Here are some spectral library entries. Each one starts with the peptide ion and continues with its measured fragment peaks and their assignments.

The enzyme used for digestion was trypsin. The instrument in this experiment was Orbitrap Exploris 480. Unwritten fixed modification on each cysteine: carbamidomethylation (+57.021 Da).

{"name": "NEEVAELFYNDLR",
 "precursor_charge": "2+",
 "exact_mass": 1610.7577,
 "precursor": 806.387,
 "peak_list": [
  {"x": 185.13, "y": 5},
  {"x": 199.18, "y": 14},
  {"x": 216.10, "y": 7, "ann": "a2"},
  {"x": 226.08, "y": 4, "ann": "b2-H2O"},
  {"x": 227.18, "y": 8},
  {"x": 244.09, "y": 26, "ann": "b2"},
  {"x": 284.20, "y": 8},
  {"x": 288.20, "y": 15, "ann": "y2"},
  {"x": 314.17, "y": 25, "ann": "internal AEL"},
  {"x": 357.18, "y": 12},
  {"x": 373.14, "y": 25, "ann": "b3"},
  {"x": 424.26, "y": 4},
  {"x": 425.24, "y": 4},
  {"x": 442.27, "y": 4},
  {"x": 452.25, "y": 5},
  {"x": 456.25, "y": 5},
  {"x": 470.26, "y": 13},
  {"x": 472.21, "y": 5, "ann": "b4"},
  {"x": 524.31, "y": 3},
  {"x": 555.35, "y": 4},
  {"x": 569.33, "y": 8},
  {"x": 657.36, "y": 4},
  {"x": 671.29, "y": 5},
  {"x": 680.34, "y": 12, "ann": "y5"},
  {"x": 689.31, "y": 22},
  {"x": 760.35, "y": 30},
  {"x": 827.40, "y": 27, "ann": "y6"},
  {"x": 873.43, "y": 11},
  {"x": 929.45, "y": 5},
  {"x": 930.45, "y": 100},
  {"x": 940.49, "y": 25, "ann": "y7"},
  {"x": 1029.52, "y": 51},
  {"x": 1069.53, "y": 28, "ann": "y8"},
  {"x": 1140.57, "y": 60, "ann": "y9"},
  {"x": 1142.60, "y": 19},
  {"x": 1239.64, "y": 26, "ann": "y10"},
  {"x": 1257.63, "y": 19},
  {"x": 1328.67, "y": 5},
  {"x": 1368.68, "y": 20, "ann": "y11"},
  {"x": 1385.69, "y": 28}
]}
ID confidence: 0.99

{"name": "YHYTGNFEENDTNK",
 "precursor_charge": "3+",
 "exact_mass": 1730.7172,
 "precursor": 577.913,
 "peak_list": [
  {"x": 110.07, "y": 12, "ann": "Imm-H"},
  {"x": 120.08, "y": 100, "ann": "Imm-F"},
  {"x": 129.10, "y": 24, "ann": "y1-H2O"},
  {"x": 136.08, "y": 10, "ann": "Imm-Y"},
  {"x": 147.11, "y": 7, "ann": "y1"},
  {"x": 233.17, "y": 25},
  {"x": 249.12, "y": 6},
  {"x": 261.16, "y": 18, "ann": "y2"},
  {"x": 284.10, "y": 7},
  {"x": 301.13, "y": 39, "ann": "b2"},
  {"x": 362.20, "y": 15, "ann": "y3"},
  {"x": 464.19, "y": 22, "ann": "b3"},
  {"x": 477.23, "y": 12, "ann": "y4"},
  {"x": 565.24, "y": 10, "ann": "b4"},
  {"x": 591.27, "y": 25, "ann": "y5"},
  {"x": 607.26, "y": 7},
  {"x": 614.30, "y": 8},
  {"x": 622.26, "y": 12, "ann": "b5"},
  {"x": 678.30, "y": 13},
  {"x": 691.28, "y": 7},
  {"x": 702.30, "y": 13, "ann": "y6-H2O"},
  {"x": 703.29, "y": 8, "ann": "y6-NH3"},
  {"x": 708.31, "y": 8, "ann": "a6"},
  {"x": 720.32, "y": 50, "ann": "y6"},
  {"x": 729.33, "y": 11},
  {"x": 736.30, "y": 52, "ann": "b6"},
  {"x": 793.33, "y": 15},
  {"x": 813.34, "y": 8},
  {"x": 830.37, "y": 25},
  {"x": 831.36, "y": 12},
  {"x": 832.34, "y": 6, "ann": "y7-NH3"},
  {"x": 838.35, "y": 22},
  {"x": 849.36, "y": 28, "ann": "y7"},
  {"x": 855.38, "y": 9, "ann": "a7"},
  {"x": 866.35, "y": 9, "ann": "b7-NH3"},
  {"x": 883.37, "y": 22, "ann": "b7"},
  {"x": 894.37, "y": 35},
  {"x": 1023.43, "y": 7},
  {"x": 1147.49, "y": 7},
  {"x": 1153.64, "y": 33}
]}
ID confidence: 0.99

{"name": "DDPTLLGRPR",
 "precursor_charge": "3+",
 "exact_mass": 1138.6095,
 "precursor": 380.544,
 "peak_list": [
  {"x": 110.07, "y": 9},
  {"x": 120.08, "y": 17},
  {"x": 129.07, "y": 4},
  {"x": 129.10, "y": 15},
  {"x": 130.09, "y": 8},
  {"x": 136.08, "y": 5},
  {"x": 143.12, "y": 14, "ann": "internal LG-CO"},
  {"x": 146.12, "y": 6},
  {"x": 171.08, "y": 6},
  {"x": 171.11, "y": 9, "ann": "internal LG"},
  {"x": 175.12, "y": 12, "ann": "y1"},
  {"x": 185.06, "y": 20},
  {"x": 189.09, "y": 6},
  {"x": 199.18, "y": 5},
  {"x": 203.07, "y": 9, "ann": "a2"},
  {"x": 217.08, "y": 8},
  {"x": 221.13, "y": 5},
  {"x": 246.18, "y": 7},
  {"x": 293.22, "y": 14},
  {"x": 298.21, "y": 5},
  {"x": 300.16, "y": 6},
  {"x": 418.24, "y": 6},
  {"x": 468.27, "y": 5, "ann": "y4-NH3"},
  {"x": 485.29, "y": 5, "ann": "y4"},
  {"x": 499.30, "y": 10},
  {"x": 514.25, "y": 5},
  {"x": 526.24, "y": 5},
  {"x": 532.29, "y": 7},
  {"x": 543.39, "y": 16},
  {"x": 581.35, "y": 7, "ann": "y5-NH3"},
  {"x": 588.34, "y": 18},
  {"x": 598.38, "y": 10, "ann": "y5"},
  {"x": 658.41, "y": 13},
  {"x": 688.36, "y": 7},
  {"x": 711.47, "y": 21, "ann": "y6"},
  {"x": 760.39, "y": 17},
  {"x": 812.52, "y": 57, "ann": "y7"},
  {"x": 891.55, "y": 7, "ann": "y8-H2O"},
  {"x": 909.56, "y": 100, "ann": "y8"},
  {"x": 989.55, "y": 7}
]}
ID confidence: 0.99